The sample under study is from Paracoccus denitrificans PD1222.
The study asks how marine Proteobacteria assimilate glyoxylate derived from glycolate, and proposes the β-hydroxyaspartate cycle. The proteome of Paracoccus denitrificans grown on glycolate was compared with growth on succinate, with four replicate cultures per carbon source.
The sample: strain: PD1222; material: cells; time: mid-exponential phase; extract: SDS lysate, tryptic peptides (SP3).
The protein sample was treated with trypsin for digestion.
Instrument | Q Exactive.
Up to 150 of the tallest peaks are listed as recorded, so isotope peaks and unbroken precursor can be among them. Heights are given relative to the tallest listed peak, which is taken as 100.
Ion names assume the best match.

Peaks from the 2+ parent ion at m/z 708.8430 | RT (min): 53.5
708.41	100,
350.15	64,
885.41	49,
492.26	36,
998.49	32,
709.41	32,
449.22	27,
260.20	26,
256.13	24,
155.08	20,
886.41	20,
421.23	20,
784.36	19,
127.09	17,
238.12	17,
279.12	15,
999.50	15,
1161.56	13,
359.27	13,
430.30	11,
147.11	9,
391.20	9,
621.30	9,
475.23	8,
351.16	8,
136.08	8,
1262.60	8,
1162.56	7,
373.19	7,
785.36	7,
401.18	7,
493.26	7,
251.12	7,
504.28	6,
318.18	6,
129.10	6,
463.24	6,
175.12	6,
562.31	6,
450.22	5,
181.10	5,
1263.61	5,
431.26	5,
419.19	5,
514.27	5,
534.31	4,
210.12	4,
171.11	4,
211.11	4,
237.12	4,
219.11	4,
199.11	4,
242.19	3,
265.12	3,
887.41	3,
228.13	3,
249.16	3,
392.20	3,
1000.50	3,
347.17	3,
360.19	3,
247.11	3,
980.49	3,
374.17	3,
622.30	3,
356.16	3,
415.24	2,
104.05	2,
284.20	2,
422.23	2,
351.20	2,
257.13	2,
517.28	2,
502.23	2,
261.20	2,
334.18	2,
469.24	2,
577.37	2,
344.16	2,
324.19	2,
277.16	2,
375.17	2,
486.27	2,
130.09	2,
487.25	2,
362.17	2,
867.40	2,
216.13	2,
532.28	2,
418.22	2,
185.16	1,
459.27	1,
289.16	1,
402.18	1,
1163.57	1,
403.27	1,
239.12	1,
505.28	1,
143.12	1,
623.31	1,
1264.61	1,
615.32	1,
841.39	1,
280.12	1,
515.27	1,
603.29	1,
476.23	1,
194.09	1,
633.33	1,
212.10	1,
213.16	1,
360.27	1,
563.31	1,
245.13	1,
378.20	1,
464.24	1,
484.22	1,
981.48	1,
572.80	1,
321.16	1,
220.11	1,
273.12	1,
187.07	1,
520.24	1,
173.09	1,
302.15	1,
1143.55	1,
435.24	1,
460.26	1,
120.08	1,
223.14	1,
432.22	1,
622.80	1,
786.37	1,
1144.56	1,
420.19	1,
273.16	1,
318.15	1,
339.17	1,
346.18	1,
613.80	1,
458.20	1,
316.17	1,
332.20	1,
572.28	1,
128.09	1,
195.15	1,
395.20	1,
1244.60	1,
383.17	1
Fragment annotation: 127.09: a(2) | 128.09: a(2) M+1 | 136.08: imm(Y) | 155.08: b(2) | 171.11: PT-CO internal | 175.12: y(1) | 181.10: PT-H2O internal | 199.11: PT internal | 228.13: a(3) | 237.12: TY-CO internal | 238.12: b(3)-H2O | 239.12: b(3)-H2O M+1 | 247.11: TY-H2O internal | 249.16: YL-CO internal | 256.13: b(3) | 257.13: b(3) M+1 | 265.12: TY internal | 277.16: YL internal | 318.15: PGY internal | 321.16: y(2)-NH3 | 344.16: PTY-H2O internal | 360.19: TYL-H2O internal | 362.17: PTY internal | 378.20: TYL internal | 391.20: a(4) | 392.20: a(4) M+1 | 395.20: y(3) | 401.18: b(4)-H2O | 402.18: b(4)-H2O M+1 | 419.19: b(4) | 420.19: b(4) M+1 | 475.23: y(4)-NH3 | 476.23: y(4)-NH3 M+1 | 492.26: y(4) | 493.26: y(4) M+1 | 504.28: a(5) | 505.28: a(5) M+1 | 514.27: b(5)-H2O | 515.27: b(5)-H2O M+1 | 532.28: b(5) | 572.28: y(9)-H2O 2+ | 603.29: y(5)-H2O | 615.32: b(6)-H2O | 621.30: y(5) | 622.30: y(5) M+1 | 623.31: y(5) M+2 | 633.33: b(6) | 784.36: y(6) | 785.36: y(6) M+1 | 786.37: y(6) M+2 | 867.40: y(7)-H2O | 885.41: y(7) | 886.41: y(7) M+1 | 887.41: y(7) M+2 | 980.49: y(8)-H2O | 981.48: y(8)-H2O M+1 | 998.49: y(8) | 999.50: y(8) M+1 | 1000.50: y(8) M+2 | 1143.55: y(9)-H2O | 1144.56: y(9)-H2O M+1 | 1161.56: y(9) | 1162.56: y(9) M+1 | 1163.57: y(9) M+2 | 1244.60: y(10)-H2O | 1262.60: y(10) | 1263.61: y(10) M+1 | 1264.61: y(10) M+2
Matches:
1) GPTYLTYEPGYR - 99%
Theoretical neutral mass: 1415.6721 Da | Precursor mass error: -0.5 ppm | Explained intensity: 48% | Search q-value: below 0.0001 | Protein's organism: Paracoccus denitrificans | Neutral mass: 1415.671 Da